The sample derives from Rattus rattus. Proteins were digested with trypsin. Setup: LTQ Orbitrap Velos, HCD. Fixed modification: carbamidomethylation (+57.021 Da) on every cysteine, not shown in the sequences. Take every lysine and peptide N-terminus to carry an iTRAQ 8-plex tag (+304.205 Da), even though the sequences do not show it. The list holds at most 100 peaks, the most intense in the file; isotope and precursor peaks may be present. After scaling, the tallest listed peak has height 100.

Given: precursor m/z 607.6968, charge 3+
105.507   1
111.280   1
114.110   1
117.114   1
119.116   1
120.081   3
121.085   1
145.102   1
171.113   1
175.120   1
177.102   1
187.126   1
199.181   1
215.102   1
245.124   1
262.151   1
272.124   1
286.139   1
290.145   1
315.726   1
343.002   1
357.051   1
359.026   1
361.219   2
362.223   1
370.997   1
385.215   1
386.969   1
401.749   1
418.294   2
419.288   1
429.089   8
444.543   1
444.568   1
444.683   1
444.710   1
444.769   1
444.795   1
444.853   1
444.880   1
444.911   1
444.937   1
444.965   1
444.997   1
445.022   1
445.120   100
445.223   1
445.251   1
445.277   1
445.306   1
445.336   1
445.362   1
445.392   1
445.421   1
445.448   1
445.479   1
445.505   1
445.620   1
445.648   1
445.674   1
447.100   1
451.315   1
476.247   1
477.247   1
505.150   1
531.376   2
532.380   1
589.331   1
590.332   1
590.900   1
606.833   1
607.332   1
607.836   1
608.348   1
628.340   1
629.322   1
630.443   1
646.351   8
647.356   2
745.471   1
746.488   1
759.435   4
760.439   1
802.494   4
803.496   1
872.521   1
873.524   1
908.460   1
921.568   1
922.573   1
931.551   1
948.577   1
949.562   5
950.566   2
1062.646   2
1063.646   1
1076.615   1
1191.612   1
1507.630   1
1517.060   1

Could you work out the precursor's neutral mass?
1820.069 Da [(m/z − 1.00728) × 3].

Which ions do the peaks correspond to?
175.12 y1 +R; 262.15 y2 +S; 361.22 y3 +V; 476.25 y4 +D; 589.33 y5 +I; 646.35 y6 +G; 759.44 y7 +L; 872.52 y8 +L; 1076.62 y10 +GF; 418.29 b1 +L; 531.38 b2 +L; 630.44 b3 +V; 745.47 b4 +D; 802.49 b5 +G; 949.56 b6 +F; 1062.65 b7 +L; 245.12 y2-NH3; 628.34 y6-H2O; 629.32 y6-NH3; 931.55 b6-H2O; 921.57 a6; 272.12 int VDG; 286.14 int GID; 114.11 reporter ion; 117.11 reporter ion; 119.12 reporter ion; 362.22 y3 M+1; 477.25 y4 M+1; 532.38 b2 M+1; 590.33 y5 M+1; 647.36 y6 M+1; 760.44 y7 M+1; 803.50 b5 M+1; 873.52 y8 M+1; 922.57 a6 M+1; 950.57 b6 M+1; 1063.65 b7 M+1

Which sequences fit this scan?
1. LLVDGFLLGIDVSR	0.99

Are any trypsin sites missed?
None.